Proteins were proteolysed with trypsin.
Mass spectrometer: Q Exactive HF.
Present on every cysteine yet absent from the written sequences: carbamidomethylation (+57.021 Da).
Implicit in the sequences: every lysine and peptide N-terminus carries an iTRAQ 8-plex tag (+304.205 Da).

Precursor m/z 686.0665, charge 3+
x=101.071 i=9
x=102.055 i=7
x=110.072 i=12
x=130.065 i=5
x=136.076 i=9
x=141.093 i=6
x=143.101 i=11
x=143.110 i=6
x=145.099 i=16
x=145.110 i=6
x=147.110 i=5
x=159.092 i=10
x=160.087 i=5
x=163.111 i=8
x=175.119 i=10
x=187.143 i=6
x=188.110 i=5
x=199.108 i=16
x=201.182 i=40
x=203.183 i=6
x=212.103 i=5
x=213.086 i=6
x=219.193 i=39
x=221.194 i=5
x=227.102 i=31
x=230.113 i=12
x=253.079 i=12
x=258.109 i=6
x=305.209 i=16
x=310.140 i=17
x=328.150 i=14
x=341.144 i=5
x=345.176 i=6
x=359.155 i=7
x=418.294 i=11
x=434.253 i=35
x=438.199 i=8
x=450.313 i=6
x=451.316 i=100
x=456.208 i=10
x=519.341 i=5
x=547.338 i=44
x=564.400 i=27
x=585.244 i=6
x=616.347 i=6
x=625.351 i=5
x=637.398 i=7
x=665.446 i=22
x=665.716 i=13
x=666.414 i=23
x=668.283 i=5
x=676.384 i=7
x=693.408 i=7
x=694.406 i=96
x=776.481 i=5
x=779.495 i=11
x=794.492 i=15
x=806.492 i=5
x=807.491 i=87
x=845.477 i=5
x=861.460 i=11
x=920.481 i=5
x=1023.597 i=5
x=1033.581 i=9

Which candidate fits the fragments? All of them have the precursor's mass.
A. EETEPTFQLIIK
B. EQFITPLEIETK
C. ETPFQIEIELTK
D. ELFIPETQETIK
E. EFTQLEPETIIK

Candidate D, ELFIPETQETIK. How many b and y ions match? 3 for A, 3 for B, 4 for C, 11 for D and 3 for E.

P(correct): 99%
Ion assignments:
y1 +K 451.316
y2 +I 564.400
y3 +T 665.446
y4 +E 794.492
y6 +TQ 1023.597
y8++ +PE 625.351
b1 +E 434.253
b2 +L 547.338
b3 +F 694.406
b4 +I 807.491
b6 +PE 1033.581
y4-H2O 776.481
y8-H2O++ 616.347
a2 519.341
a3 666.414
a4 779.495
internal PE-CO 199.108
internal TQ-H2O 212.103
internal PE 227.102
internal TQ 230.113
internal QE 258.109
internal PET-H2O 310.140
internal PET 328.150
internal ETQ-H2O 341.144
internal ETQ 359.155
internal PETQ 456.208
immonium Q 101.071
immonium E 102.055
tag ion 305.209